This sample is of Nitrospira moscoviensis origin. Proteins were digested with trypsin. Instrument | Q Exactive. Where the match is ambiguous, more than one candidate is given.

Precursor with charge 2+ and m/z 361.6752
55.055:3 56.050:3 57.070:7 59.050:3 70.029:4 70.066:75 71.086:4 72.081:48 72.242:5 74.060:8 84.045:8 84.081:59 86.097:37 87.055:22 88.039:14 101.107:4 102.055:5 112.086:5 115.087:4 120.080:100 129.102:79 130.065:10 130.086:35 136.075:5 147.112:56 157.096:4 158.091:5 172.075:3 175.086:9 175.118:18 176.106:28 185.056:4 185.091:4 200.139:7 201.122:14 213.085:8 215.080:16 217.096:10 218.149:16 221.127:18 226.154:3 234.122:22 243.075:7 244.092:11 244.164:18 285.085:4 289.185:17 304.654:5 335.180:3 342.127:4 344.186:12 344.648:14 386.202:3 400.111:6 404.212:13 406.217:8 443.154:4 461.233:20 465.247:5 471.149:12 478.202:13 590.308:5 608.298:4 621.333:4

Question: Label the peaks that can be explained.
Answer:
84.081	imm. K-NH3
87.055	a1
88.039	imm. D
101.107	imm. K
120.080	imm. F
129.102	y1-H2O
130.086	y1-NH3
147.112	y1
200.139	y2-H2O
201.122	y2-NH3
218.149	y2
234.122	a2
244.092	internal GDA
289.185	y3
304.654	y6 2+
386.202	y4-H2O
404.212	y4
461.233	y5
608.298	y6

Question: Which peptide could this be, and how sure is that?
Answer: NFGDAAK 99%

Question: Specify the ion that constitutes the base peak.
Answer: The peak at m/z 120.080 is the ion imm. F, which here means the immonium ion of phenylalanine.

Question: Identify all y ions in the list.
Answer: y1, y2, y3, y4, y5 and y6.

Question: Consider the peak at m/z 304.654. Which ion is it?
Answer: What appears at m/z 304.654 is y6 2+, namely the last 6 residues (FGDAAK), charge 2+.